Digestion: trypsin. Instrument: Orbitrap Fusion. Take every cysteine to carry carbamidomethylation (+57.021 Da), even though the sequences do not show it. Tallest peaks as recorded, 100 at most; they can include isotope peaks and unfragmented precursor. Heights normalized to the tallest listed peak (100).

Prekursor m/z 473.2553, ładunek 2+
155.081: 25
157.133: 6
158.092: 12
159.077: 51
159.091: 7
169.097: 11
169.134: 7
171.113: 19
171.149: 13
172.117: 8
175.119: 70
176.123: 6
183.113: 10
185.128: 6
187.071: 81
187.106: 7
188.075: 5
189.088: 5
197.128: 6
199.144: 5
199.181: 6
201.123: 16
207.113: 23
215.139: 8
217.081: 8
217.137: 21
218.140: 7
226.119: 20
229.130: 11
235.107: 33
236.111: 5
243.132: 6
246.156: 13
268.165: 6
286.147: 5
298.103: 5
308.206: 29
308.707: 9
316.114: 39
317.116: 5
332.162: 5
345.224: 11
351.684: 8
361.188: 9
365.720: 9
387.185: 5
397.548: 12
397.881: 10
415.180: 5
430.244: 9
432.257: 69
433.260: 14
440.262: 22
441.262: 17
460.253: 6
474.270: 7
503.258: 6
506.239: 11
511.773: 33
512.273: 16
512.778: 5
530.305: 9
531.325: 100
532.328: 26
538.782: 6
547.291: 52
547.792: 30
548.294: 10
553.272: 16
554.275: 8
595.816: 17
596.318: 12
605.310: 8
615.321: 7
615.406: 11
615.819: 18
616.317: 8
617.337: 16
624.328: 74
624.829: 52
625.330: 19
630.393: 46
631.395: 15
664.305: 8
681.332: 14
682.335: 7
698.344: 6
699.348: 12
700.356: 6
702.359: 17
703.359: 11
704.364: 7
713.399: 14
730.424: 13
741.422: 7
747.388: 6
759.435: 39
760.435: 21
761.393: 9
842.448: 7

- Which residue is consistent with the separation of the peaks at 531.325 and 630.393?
  Taking the difference yields 99.068, in agreement with valine (V), residue mass 99.068.

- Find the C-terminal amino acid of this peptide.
  The residue is arginine (R).

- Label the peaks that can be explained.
  175.119 → y1 +R
246.156 → y2 +A
345.224 → y3 +V
432.257 → y4 +S
531.325 → y5 +V
630.393 → y6 +V
759.435 → y7 +E
187.071 → b2 +GE
316.114 → b3 +E
415.180 → b4 +V
158.092 → y1-NH3
229.130 → y2-NH3
741.422 → y7-H2O
298.103 → b3-H2O
159.077 → a2
387.185 → a4
176.123 → y1 13C
188.075 → b2 13C
317.116 → b3 13C
433.260 → y4 13C
532.328 → y5 13C
631.395 → y6 13C
760.435 → y7 13C

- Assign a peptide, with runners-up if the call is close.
  GEEVVSVAR - 99%

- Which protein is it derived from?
  DNA gyrase subunit A (gyrA, Q5LRS4, Ruegeria pomeroyi), residues 892 to 900.

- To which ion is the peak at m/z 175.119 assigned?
  The peak at m/z 175.119 belongs to y1, i.e. the last residue (R), charge 1+.